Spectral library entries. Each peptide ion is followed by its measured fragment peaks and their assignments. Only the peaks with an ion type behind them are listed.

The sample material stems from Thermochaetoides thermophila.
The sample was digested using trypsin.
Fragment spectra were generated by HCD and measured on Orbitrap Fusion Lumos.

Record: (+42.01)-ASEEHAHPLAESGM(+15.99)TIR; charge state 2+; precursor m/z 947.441
181.108, 2 internal-HA-28
209.103, 5 internal-HA
217.082, 2 internal-SE
267.108, 2 internal-EH
288.203, 3 y2
312.118, 3 b3-18
330.128, 5 b3
338.147, 2 internal-EHA
346.124, 3 internal-SEE
459.171, 4 b4
568.237, 8 a5
596.230, 44 b5
616.341, 6 y6-64
639.272, 6 a6
649.259, 4 b6-18
667.268, 57 b6
680.340, 4 y6
686.360, 6 y13-64^2
718.356, 5 y13^2
745.386, 2 y7-64
776.331, 20 a7
782.879, 6 y14^2
804.326, 38 b7
809.384, 5 y7
816.420, 6 y8-64
880.416, 5 y8
915.441, 100 p-64^2
929.505, 3 y9-64
938.431, 8 p-18^2
986.464, 2 a9
993.504, 2 y9
1014.463, 3 b9
1026.556, 83 y10-64
1085.490, 4 b10
1090.554, 51 y10
1163.615, 38 y11-64
1209.599, 3 y11-18
1214.541, 4 b11
1227.614, 21 y11
1234.651, 18 y12-64
1298.651, 9 y12
1371.711, 4 y13-64
Match confidence: 99%

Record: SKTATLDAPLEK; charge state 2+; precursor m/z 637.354
183.148, 3 internal-PL-28
198.123, 12 b2-18
199.108, 5 b2-17
211.145, 2 internal-PL
216.134, 65 b2
258.144, 10 y2-18
276.154, 9 y2
299.171, 7 b3-18
317.181, 16 b3
330.163, 2 internal-TLD
340.186, 7 internal-PLE
370.210, 4 b4-18
388.221, 4 b4
434.233, 3 b9-18^2
468.278, 3 y4-18
471.251, 4 b5-18
486.291, 46 y4
489.267, 4 b5
539.319, 3 y5-18
557.329, 32 y5
593.837, 6 y11^2
602.349, 3 b6
628.346, 24 p-18^2
672.355, 21 y6
717.379, 6 b7
770.401, 4 b8-18
785.439, 21 y7
788.414, 5 b8
886.486, 39 y8
957.523, 44 y9
998.550, 4 b10
1040.559, 18 y10-18
1058.571, 100 y10
1127.593, 4 b11
Match confidence: 99%

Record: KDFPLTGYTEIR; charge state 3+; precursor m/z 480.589
183.149, 6 internal-PL-28
193.097, 17 internal-GY-28
197.128, 3 internal-LT-18
203.103, 3 internal-TE-28
211.144, 6 internal-PL
215.139, 4 internal-LT
217.133, 3 internal-FP-28
221.092, 3 internal-GY
226.118, 4 b2-18
227.103, 2 b2-17
231.097, 6 internal-TE
235.108, 5 internal-DF-28
237.123, 4 internal-YT-28
244.129, 8 b2
245.129, 5 internal-FP
250.645, 3 y4-18^2
259.650, 5 y4^2
263.102, 3 internal-DF
265.118, 3 internal-YT
271.176, 8 y2-17
288.203, 53 y2
294.181, 3 internal-PLT-18
304.129, 2 internal-TGY-18
312.191, 6 internal-PLT
322.139, 3 internal-TGY
332.177, 4 y5-18^2
341.182, 13 y5^2
342.689, 14 b6-18^2
351.694, 2 b6^2
358.212, 2 internal-FPL
360.155, 6 internal-DFP
360.687, 11 y6-18^2
369.213, 4 internal-PLTG
371.200, 8 b7-18^2
373.187, 8 b3-18
374.171, 2 b3-17
391.197, 38 b3
399.234, 4 y3-18
411.211, 3 y7-18^2
417.245, 30 y3
460.255, 4 a4
470.239, 10 b4-18
471.223, 3 b4-17
473.240, 2 internal-DFPL
474.585, 3 p-18^3
488.250, 47 b4
500.283, 3 y4-18
501.268, 3 y4-17
516.279, 15 y9-18^2
518.293, 100 y4
573.339, 9 a5
583.323, 4 b5-18
601.334, 34 b5
663.345, 4 y5-18
674.385, 2 a6
681.356, 40 y5
684.371, 4 b6-18
702.380, 6 b6
720.366, 14 y6-18
731.406, 2 a7
738.377, 91 y6
741.391, 8 b7-18
759.402, 19 b7
821.414, 12 y7-18
839.424, 48 y7
922.464, 4 b8
934.498, 4 y8-18
952.504, 2 y8
1031.549, 3 y9-18
Match confidence: 99%